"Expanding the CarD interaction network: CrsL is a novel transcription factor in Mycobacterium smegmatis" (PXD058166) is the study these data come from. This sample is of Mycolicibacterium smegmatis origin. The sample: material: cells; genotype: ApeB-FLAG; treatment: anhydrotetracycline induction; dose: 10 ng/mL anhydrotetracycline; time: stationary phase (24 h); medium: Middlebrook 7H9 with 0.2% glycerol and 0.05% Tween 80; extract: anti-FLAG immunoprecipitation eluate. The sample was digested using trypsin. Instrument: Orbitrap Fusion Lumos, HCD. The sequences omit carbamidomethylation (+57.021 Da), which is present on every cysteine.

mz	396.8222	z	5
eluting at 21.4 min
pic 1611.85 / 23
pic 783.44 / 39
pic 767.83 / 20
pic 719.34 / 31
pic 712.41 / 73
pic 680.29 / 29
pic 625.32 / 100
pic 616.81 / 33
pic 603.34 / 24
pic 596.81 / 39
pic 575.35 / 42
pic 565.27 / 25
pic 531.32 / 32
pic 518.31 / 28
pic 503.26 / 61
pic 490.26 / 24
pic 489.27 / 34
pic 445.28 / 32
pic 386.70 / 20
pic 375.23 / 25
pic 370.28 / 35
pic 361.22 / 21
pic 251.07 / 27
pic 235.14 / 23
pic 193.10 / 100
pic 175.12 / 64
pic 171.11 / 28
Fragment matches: y1 (175.12), y3 (375.23), y5 (575.35), y6 (712.41), y7 (783.44), y9++ (489.27), y11++ (596.81), y12++ (625.32), y12-NH3++ (616.81), int. VA (171.11)
Proposed peptides:
1. KVAVIGYGSQGHAHSLSLR | 90%
Elemental formula: C87H142N28O25; Calculated mass: 1979.0701 Da; Precursor mass error: +2.3 ppm; Share of listed intensity explained: 46%; Cleavages seen: 8 of 18; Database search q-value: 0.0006; Neutral mass: 1979.075 Da; Stretches of unproven order: K1-Y7, S9-Q10, G11-H12, S15-L16, S17-L18